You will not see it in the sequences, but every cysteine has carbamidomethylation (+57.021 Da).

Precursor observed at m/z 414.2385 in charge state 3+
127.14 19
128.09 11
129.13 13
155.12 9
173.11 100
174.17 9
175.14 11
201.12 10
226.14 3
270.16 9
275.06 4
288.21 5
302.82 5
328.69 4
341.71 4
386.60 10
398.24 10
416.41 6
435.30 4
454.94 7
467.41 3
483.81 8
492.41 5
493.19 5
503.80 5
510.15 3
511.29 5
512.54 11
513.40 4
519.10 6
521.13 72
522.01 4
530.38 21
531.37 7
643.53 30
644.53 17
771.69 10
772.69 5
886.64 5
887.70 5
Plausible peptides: {"SIGPDKLNQLR": 0.99}
Chemical formula: C53H93N17O17
Ion assignments: a2 (173.11); y9^2+ (521.13); y5 (643.53); y4 (530.38); y5 isotope (644.53); y1 (175.14); y6 (771.69); y6^2+ (386.60); b2 (201.12); y4 isotope (531.37); y3 (416.41); y8^2+ (492.41); y7 (886.64); y6 isotope (772.69); y2 (288.21)

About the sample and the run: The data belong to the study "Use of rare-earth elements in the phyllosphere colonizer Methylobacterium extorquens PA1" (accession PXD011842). The specimen is from Methylorubrum extorquens PA1. Sample details: strain: PA1; material: bacterial cells. Protease used: trypsin. Fragment spectra were generated by HCD and measured on Orbitrap Fusion. Expect fragment mass errors of up to 0.5 m/z.